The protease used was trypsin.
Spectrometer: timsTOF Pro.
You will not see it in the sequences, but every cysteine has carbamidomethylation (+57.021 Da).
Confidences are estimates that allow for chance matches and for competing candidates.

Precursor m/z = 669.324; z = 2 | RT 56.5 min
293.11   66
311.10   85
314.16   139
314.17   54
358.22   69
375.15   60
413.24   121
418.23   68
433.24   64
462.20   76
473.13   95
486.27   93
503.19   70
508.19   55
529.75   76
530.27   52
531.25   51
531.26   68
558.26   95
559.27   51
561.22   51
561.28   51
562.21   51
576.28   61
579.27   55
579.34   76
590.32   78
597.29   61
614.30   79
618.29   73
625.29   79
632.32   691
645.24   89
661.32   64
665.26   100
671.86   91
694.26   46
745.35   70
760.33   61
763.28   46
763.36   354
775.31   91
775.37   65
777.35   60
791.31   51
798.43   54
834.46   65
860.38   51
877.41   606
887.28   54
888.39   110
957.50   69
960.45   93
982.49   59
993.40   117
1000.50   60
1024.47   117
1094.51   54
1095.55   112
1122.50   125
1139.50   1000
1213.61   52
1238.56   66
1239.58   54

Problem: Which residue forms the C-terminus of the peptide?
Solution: Lysine (K)

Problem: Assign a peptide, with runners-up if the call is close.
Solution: VVDFNMADAEVK
Probability correct: 99%

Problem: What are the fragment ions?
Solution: {"314.17": "b3", "558.26": "b5-NH3", "632.32": "y6", "745.35": "y7-H2O", "760.33": "b7-NH3", "763.36": "y7", "777.35": "b7", "860.38": "y8-NH3", "877.41": "y8", "1024.47": "y9", "1122.50": "y10-NH3", "1139.50": "y10", "1238.56": "y11"}

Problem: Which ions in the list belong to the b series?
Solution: b3 and b7.